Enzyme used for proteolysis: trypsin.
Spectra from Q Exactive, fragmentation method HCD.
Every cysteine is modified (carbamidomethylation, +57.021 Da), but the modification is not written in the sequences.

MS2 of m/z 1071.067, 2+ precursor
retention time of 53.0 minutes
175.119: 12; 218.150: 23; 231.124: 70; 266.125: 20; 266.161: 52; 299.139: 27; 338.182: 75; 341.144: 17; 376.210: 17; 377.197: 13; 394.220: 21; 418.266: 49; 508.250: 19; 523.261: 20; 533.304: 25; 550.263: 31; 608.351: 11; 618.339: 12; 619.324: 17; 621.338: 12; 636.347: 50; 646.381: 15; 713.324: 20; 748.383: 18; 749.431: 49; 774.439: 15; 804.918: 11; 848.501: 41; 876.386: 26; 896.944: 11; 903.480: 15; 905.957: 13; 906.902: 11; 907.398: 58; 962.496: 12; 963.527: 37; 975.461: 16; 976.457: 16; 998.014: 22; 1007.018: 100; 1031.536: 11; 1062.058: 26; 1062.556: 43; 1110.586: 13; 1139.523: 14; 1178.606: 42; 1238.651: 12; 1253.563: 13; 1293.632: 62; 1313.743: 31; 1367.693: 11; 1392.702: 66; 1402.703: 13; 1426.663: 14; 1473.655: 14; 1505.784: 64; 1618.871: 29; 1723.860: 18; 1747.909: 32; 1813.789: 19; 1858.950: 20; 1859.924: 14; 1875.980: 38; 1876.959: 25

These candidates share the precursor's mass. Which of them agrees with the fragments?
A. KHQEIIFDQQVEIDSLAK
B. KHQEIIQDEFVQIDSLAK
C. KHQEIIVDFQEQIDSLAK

Answer: C
b and y ions that find a matching peak: 20 for A, 22 for B and 30 for C.

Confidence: 99%
Explained peaks: {"y2": 218.150, "y4": 418.266, "y6": 646.381, "y7": 774.439, "y8": 903.480, "y9": 1031.536, "y10": 1178.606, "y11": 1293.632, "y12": 1392.702, "y13": 1505.784, "y14": 1618.871, "y15": 1747.909, "y16": 1875.980, "y17 2+": 1007.018, "b2": 266.161, "b3": 394.220, "b4": 523.261, "b5": 636.347, "b6": 749.431, "b7": 848.501, "b8": 963.527, "b9": 1110.586, "b10": 1238.651, "b11": 1367.693, "b12 2+": 748.383, "b13 2+": 804.918, "b14": 1723.860, "b15 2+": 905.957, "b16 2+": 962.496, "b17 2+": 998.014, "y16-NH3": 1858.950, "b3-H2O": 376.210, "b3-NH3": 377.197, "b5-H2O": 618.339, "b5-NH3": 619.324, "b15-H2O 2+": 896.944, "a5": 608.351, "precursor-H2O 2+": 1062.058, "precursor-NH3 2+": 1062.556, "internal-HQ": 266.125, "internal-HQEI": 508.250}